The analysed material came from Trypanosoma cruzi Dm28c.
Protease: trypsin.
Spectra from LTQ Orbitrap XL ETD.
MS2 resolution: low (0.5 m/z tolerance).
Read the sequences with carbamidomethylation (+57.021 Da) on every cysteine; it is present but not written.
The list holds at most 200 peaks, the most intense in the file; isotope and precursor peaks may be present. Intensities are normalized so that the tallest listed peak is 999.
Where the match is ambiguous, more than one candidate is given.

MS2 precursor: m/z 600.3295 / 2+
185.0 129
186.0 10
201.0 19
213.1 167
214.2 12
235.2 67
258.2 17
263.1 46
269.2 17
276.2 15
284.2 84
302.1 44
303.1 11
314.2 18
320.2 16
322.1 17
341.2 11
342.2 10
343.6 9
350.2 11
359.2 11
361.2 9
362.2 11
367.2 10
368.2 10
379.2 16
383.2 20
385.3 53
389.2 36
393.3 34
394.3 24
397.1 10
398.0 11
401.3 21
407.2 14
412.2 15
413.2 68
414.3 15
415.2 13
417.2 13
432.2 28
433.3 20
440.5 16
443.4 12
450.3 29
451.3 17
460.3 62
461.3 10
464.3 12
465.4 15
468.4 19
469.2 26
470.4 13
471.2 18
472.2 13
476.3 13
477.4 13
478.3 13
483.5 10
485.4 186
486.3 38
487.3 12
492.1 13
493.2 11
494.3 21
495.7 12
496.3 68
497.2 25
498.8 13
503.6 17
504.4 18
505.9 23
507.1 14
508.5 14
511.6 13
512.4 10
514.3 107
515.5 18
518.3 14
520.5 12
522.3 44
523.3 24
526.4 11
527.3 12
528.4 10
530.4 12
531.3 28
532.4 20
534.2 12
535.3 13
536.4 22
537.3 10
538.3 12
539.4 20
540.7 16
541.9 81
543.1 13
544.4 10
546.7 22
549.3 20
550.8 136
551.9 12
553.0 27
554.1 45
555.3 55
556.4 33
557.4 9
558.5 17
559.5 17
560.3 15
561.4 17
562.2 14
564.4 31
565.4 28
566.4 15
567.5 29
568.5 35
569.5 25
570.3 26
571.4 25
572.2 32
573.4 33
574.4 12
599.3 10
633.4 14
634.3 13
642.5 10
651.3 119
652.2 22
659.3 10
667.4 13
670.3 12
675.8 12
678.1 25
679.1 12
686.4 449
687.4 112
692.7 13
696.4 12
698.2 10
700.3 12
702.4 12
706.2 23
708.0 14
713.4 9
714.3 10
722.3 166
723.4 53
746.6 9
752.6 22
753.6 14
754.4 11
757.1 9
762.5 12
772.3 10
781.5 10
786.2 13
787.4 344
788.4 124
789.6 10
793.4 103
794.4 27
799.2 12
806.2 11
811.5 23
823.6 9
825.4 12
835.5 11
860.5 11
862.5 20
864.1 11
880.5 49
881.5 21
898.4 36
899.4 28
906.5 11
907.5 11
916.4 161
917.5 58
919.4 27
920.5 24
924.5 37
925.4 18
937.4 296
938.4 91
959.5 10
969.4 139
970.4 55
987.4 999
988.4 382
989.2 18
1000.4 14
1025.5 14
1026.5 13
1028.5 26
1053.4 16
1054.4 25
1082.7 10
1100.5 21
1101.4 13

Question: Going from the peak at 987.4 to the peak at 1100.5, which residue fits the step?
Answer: With a residue mass of 113.1, leucine or isoleucine (L/I) matches the gap of 113.1.

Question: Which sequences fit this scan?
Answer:
- VIAETPEALEK (99%)

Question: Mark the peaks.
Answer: 185.0 (a2), 213.1 (b2), 284.2 (b3), 389.2 (y3), 413.2 (b4), 414.3 (b4 M+1), 460.3 (y4), 461.3 (y4 M+1), 485.4 (y9-18^2), 494.3 (y9^2), 496.3 (b5-18), 497.2 (b5-18 M+1), 514.3 (b5), 541.9 (y10-18^2), 550.8 (y10^2), 686.4 (y6), 687.4 (y6 M+1), 722.3 (b7-18), 723.4 (b7-18 M+1), 787.4 (y7), 788.4 (y7 M+1), 793.4 (b8-18), 794.4 (b8-18 M+1), 811.5 (b8), 898.4 (y8-18), 916.4 (y8), 917.5 (y8 M+1), 924.5 (b9), 925.4 (b9 M+1), 969.4 (y9-18), 987.4 (y9), 988.4 (y9 M+1), 1100.5 (y10), 1101.4 (y10 M+1)